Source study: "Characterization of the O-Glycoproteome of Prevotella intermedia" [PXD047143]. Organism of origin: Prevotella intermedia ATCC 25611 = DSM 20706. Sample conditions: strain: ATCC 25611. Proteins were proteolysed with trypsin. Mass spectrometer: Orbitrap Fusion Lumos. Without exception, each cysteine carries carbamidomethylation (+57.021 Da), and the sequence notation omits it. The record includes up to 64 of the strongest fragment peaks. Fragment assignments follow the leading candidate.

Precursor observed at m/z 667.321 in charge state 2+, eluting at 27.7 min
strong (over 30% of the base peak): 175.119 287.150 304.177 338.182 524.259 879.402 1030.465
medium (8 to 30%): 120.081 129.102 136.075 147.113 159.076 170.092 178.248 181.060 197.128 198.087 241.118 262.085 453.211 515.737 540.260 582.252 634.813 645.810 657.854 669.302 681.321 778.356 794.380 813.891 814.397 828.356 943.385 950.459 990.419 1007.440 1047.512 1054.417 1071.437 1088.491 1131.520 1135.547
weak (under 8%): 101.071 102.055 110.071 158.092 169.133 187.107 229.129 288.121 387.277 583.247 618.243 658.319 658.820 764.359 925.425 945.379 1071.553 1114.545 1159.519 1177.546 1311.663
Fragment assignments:
175.12 → y1
540.26 → y4
669.30 → y5
1030.47 → y8
515.74 → y8++
304.18 → b2
794.38 → b6
925.43 → b7
1088.49 → b8
1159.52 → b9
158.09 → y1-NH3
229.13 → y2-NH3
287.15 → b2-NH3
658.32 → precursor-H2O++
102.06 → Imm-E
120.08 → Imm-F
136.08 → Imm-Y
658.82 → precursor-H2O++ iso1
What it could be: {"FRPTYEMYAR": "99%"}
Modified residues: none
Calculated mass: 1332.6285 Da
Bond coverage: 6 of 9
Protein: Urocanate hydratase (hutU, A0A2A6EE48)
Observed mass: 1332.627 Da
Order not fixed by the main ion series: F1-R2, P3-Y5